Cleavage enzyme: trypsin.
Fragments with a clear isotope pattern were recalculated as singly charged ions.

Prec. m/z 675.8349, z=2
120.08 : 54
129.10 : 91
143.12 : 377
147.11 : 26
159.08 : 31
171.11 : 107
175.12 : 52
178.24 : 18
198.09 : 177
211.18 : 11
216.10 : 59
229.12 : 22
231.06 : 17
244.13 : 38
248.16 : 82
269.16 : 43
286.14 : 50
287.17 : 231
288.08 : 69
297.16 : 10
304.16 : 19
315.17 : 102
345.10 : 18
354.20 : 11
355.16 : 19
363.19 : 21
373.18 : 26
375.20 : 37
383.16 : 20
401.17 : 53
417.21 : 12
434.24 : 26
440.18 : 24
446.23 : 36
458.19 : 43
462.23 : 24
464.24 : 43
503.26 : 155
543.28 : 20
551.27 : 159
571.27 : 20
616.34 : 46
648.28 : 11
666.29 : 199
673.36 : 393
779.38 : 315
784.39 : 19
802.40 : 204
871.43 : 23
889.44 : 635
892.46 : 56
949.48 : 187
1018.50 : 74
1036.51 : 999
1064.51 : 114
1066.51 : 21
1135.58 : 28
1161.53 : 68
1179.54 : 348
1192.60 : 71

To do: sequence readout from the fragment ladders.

With m/z 675.8349 and charge 2+, the precursor has a neutral mass of 1349.655 Da.

y ions in order from the C-terminus, measured from water plus a proton (19.018):
y1 175.12: +156.10 = R
y2 304.16: +129.04 = E
y3 375.20: +71.04 = A
y4 446.23: +71.03 = A
y5 503.26: +57.03 = G
y6 616.34: +113.08 = L/I
y7 673.36: +57.02 = G
y8 802.40: +129.04 = E
y9 889.44: +87.04 = S
y10 1036.51: +147.07 = F
y11 1135.58: +99.07 = V
y12 1192.60: +57.02 = G
Gap between the last y ion and the whole peptide (MH+): 158.06 = a gap, perhaps A + S, or G + T

b series, read from the N-terminus, beginning at a proton (1.007):
b2 159.08: +158.07 = a gap, perhaps A + S, or G + T
b3 216.10: +57.02 = G
b4 315.17: +99.07 = V
b5 462.23: +147.06 = F

Putting the steps together: [158.07]GVFSEGLGAAER. This is not a full sequence. L = Leu or Ile.

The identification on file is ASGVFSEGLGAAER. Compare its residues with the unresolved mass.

158.07 Da is AS, whose residues add up to 158.069.
Its calculated mass is 1349.658 Da, and the precursor gives 1349.655.

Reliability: almost certain
Fragment ions: 1036.51 -> y10, 889.44 -> y9, 673.36 -> y7, 143.12 -> internal GL-CO, 287.17 -> a4, 802.40 -> y8, 198.09 -> b3-H2O, 503.26 -> y5, 171.11 -> internal GL, 315.17 -> b4, 1018.50 -> y10-H2O, 1192.60 -> y12, 216.10 -> b3, 120.08 -> imm F, 175.12 -> y1, 616.34 -> y6, 244.13 -> internal SGV, 375.20 -> y3, 446.23 -> y4, 159.08 -> b2, 1135.58 -> y11, 434.24 -> a5, 462.23 -> b5, 871.43 -> y9-H2O, 784.39 -> y8-H2O, 304.16 -> y2, 297.16 -> b4-H2O